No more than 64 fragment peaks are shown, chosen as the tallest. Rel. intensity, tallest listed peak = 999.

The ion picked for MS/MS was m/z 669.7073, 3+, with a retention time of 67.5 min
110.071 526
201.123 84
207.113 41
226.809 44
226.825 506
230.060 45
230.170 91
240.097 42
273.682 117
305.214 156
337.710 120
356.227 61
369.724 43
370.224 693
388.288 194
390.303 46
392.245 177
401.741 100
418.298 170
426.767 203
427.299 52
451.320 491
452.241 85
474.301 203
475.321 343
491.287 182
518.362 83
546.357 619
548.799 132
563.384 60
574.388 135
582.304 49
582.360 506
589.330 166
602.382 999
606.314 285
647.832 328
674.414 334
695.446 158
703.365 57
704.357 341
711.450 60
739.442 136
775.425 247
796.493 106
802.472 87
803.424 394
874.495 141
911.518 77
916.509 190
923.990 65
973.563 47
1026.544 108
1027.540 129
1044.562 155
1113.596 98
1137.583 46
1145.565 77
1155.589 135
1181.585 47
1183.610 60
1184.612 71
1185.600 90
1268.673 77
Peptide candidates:
- [TMTpro]-SPLHLEDDTIMK[TMTpro] [99%]
Chemical formula: C76[13C]14H149N17[15N]4O27S | Mass error: -0.1 ppm | Share of listed intensity explained: 50% | Backbone bonds with an ion: 10 of 11 | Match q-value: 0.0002 | Organism: Bdellovibrio bacteriovorus
Annotation: Imm-H (110.071), tag ion (305.214), b4++ (370.224), b1 (392.245), b5++ (426.767), y1 (451.320), b6++ (491.287), b7++ (548.799), a3 (574.388), y2 (582.360), b3 (602.382), b8++ (606.314), b9-H2O++ (647.832), y3 (695.446), y9++ (703.365), a4 (711.450), b4 (739.442), y4 (796.493), y5 (911.518), y6 (1026.544), y6 isotope (1027.540), y7-H2O (1137.583), y7 (1155.589), y8 (1268.673)

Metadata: The sample was taken from Bdellovibrio bacteriovorus HD100. Experimental condition: strain: HD100 and K-12 MG1655; material: cell pellet; genotype: wild type; medium: Ca/HEPES buffer. Proteins were cut into peptides with trypsin. Instrument for these spectra: Orbitrap Fusion Lumos.